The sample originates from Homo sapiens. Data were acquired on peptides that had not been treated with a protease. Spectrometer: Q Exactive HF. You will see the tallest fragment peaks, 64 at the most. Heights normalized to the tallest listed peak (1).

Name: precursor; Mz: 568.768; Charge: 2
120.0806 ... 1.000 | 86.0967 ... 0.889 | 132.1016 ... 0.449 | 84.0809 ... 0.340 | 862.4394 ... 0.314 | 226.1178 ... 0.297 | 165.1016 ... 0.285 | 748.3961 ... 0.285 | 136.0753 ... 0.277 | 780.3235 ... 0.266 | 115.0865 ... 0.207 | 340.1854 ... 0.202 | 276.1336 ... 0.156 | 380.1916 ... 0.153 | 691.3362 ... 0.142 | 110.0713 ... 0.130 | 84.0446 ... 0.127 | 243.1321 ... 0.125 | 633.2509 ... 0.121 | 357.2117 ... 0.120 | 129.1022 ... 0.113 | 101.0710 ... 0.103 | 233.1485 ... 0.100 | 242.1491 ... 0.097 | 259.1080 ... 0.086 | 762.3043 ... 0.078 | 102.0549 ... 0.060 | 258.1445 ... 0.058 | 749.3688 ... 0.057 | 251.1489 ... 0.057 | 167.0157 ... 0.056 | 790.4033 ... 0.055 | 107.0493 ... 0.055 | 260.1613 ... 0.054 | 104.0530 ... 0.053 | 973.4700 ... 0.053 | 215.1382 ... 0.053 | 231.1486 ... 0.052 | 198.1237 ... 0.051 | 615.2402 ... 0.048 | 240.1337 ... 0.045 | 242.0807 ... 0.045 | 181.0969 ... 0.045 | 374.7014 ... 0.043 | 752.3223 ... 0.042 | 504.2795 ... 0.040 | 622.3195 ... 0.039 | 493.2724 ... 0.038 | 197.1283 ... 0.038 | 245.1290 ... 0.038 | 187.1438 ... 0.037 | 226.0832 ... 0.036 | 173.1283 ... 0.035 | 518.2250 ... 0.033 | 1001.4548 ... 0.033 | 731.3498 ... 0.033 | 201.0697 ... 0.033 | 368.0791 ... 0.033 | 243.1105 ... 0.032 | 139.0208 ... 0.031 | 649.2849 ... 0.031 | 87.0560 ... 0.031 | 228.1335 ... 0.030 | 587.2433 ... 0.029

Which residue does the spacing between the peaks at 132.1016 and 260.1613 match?
A residue mass of 128.0586, that of glutamine (Q), matches the observed gap of 128.0597.

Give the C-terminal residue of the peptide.
L/I, leucine or isoleucine.

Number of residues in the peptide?
Peptide length = 9 residues.

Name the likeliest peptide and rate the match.
KEEMDFPQL - 99%

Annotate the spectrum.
{"E-H2O immonium": 84.0446, "K-NH3 immonium": 84.0809, "L/I immonium": 86.0967, "Q immonium": 101.0710, "E immonium": 102.0549, "M immonium": 104.0530, "F immonium": 120.0806, "y1": 132.1016, "PQ-CO internal": 198.1237, "PQ internal": 226.1178, "b2-H2O": 240.1337, "y2-H2O": 242.1491, "y2-NH3": 243.1321, "FP internal": 245.1290, "b2": 258.1445, "y2": 260.1613, "y3-NH3": 340.1854, "y3": 357.2117, "y4": 504.2795, "b4": 518.2250, "b5-H2O": 615.2402, "b5": 633.2509, "a6": 752.3223, "b6-H2O": 762.3043, "b6": 780.3235}

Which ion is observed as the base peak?
At m/z 120.0806 the ion is F immonium, which denotes the immonium ion of phenylalanine.

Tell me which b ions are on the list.
b2, b4, b5 and b6.

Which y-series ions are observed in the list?
y1, y2, y3 and y4.